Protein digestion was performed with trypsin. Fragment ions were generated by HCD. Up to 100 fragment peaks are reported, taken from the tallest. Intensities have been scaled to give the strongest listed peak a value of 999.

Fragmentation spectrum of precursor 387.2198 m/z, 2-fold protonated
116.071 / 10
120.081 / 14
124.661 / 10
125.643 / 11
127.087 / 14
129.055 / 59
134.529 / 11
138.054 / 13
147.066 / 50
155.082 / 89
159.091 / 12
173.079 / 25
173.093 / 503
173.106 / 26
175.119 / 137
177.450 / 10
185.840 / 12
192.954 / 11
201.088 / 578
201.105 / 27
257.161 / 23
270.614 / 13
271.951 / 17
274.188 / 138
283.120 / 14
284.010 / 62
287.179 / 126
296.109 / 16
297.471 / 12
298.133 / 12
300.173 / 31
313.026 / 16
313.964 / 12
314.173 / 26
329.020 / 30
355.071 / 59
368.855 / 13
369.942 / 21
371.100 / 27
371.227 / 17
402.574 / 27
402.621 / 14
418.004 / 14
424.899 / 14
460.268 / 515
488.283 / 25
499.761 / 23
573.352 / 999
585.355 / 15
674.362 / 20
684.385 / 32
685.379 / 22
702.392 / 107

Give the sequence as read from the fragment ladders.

The uncharged mass of the precursor at m/z 387.2198 (2+) is 772.425 Da.

From the C-terminus, the y series, with water plus one proton (19.018) as its origin:
y1 175.119: +156.101 = R
y2 274.188: +99.069 = V
y3 460.268: +186.080 = W
y4 573.352: +113.084 = L/I
y5 702.392: +129.040 = E
From: last y ion; to: whole peptide (MH+); difference: 71.04 = A

b series, read from the N-terminus, beginning at a proton (1.007):
b2 201.088: +200.081 = a gap consistent with A + E
b3 314.173: +113.085 = L/I
Step from the last b ion to MH+ less water: 441.25 = residues not identified by this step

Calculated mass 772.423 Da; matched peptide AELWVR. These steps cannot tell L from I.

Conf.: confident, 98%
Interpreted peaks: 159.091 imm(W) | 173.093 a2 | 175.119 y1 | 201.088 b2 | 257.161 y2-NH3 | 274.188 y2 | 287.179 y4++ | 300.173 int LW | 314.173 b3 | 460.268 y3 | 573.352 y4 | 684.385 y5-H2O | 702.392 y5